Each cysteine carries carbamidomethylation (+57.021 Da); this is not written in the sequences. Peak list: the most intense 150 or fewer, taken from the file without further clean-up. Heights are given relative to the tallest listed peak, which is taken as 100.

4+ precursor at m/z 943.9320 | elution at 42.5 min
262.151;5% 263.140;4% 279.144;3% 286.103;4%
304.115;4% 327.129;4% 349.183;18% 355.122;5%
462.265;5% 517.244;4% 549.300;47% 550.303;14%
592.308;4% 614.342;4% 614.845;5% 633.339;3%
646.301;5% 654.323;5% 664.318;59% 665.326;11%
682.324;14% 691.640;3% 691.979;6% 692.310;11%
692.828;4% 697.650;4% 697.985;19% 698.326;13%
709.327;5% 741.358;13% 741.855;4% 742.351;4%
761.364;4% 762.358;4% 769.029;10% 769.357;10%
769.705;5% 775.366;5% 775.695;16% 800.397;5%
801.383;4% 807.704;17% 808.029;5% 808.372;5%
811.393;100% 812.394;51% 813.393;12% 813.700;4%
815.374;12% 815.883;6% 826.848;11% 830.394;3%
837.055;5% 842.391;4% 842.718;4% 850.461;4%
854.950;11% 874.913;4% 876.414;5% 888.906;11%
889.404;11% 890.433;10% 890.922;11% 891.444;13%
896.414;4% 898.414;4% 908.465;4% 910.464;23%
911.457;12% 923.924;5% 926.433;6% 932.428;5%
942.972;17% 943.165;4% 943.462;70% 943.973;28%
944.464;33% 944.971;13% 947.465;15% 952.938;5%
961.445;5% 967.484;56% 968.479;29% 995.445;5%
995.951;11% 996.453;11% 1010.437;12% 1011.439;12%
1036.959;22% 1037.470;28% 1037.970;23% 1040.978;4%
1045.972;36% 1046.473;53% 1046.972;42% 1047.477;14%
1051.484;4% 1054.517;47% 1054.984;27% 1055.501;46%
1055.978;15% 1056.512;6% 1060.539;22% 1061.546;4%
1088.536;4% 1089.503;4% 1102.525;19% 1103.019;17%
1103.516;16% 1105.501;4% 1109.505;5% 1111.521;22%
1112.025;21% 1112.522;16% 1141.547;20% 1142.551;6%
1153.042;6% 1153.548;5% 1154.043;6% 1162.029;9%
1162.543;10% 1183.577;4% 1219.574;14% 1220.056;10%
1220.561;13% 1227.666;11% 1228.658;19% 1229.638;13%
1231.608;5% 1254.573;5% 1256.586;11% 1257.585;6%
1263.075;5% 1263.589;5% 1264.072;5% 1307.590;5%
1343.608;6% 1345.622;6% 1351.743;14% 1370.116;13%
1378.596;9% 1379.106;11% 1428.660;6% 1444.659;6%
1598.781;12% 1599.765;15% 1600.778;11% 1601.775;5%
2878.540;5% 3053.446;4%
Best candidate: [+42.0106]-QNEIAMFPHEVNHFFSGSTITDSSSGVFDSISSR - very likely
Modifications: acetylation on the N-terminus | Calculated monoisotopic mass: 3771.7111 Da | Mass error: -3.2 ppm | Matched intensity: 24% | Backbone bonds with an ion: 11 of 33 | Species: Homo sapiens | Precursor neutral mass: 3771.699 Da | Stretches of unproven order: Q1-I20, D22-S23, F28-D29, S33-R34
Peak assignments: 262.151 y2, 286.103 int. TDS-H2O, 304.115 int. TDS, 349.183 y3, 462.265 y4, 549.300 y5, 550.303 y5+i, 811.393 y7, 812.394 y7+i, 813.393 y7+2i, 910.464 y8, 967.484 y9, 968.479 y9+i, 1054.517 y10, 1141.547 y11, 1142.551 y11+i, 1307.590 b23-H2O^2, 1343.608 y13, 1444.659 y14

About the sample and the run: Source organism: Homo sapiens. Conditions of this sample: run type: fraction series; strain: Hep3B; material: cells; health: hepatocellular carcinoma; method: Q Exactive, data-dependent LC-MS/MS; fraction: fraction 14. Fragmentation technique: HCD.